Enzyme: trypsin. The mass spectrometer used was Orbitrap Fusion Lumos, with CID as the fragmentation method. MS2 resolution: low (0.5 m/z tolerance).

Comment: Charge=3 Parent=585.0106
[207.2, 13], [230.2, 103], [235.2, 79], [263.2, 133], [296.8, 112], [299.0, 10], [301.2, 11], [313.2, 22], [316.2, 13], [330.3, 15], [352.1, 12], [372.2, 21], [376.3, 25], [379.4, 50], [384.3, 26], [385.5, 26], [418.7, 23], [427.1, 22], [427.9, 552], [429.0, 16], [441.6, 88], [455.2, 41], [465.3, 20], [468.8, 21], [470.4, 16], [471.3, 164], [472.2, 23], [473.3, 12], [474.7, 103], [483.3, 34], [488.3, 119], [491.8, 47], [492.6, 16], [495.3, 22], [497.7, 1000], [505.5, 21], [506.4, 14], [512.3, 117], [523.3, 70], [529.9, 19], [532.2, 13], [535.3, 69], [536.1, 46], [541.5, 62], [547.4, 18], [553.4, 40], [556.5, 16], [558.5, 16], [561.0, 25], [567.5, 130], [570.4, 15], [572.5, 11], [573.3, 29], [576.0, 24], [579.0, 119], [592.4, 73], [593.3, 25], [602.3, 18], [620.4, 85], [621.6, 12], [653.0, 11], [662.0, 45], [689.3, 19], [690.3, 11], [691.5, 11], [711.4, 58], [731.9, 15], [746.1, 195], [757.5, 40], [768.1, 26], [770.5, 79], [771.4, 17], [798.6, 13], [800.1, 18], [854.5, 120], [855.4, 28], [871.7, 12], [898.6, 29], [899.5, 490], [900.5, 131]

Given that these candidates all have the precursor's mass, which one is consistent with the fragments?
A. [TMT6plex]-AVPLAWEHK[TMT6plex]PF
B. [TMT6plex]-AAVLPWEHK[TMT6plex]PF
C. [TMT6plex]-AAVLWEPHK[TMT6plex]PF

C fits best. How many b and y ions match? 9 for A, 10 for B and 15 for C.

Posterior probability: 0.99
Peaks accounted for: 263.2 [y_2], 372.2 [b_2], 427.9 [y_5(2+)], 471.3 [b_3], 472.2 [b_3 13C], 497.7 [b_9(3+)], 567.5 [b_8(2+)], 579.0 [precursor-H2O(3+)], 620.4 [y_3], 621.6 [y_3 13C], 746.1 [b_9(2+)], 757.5 [y_4], 770.5 [b_5], 771.4 [b_5 13C], 854.5 [y_5], 855.4 [y_5 13C], 899.5 [b_6], 900.5 [b_6 13C]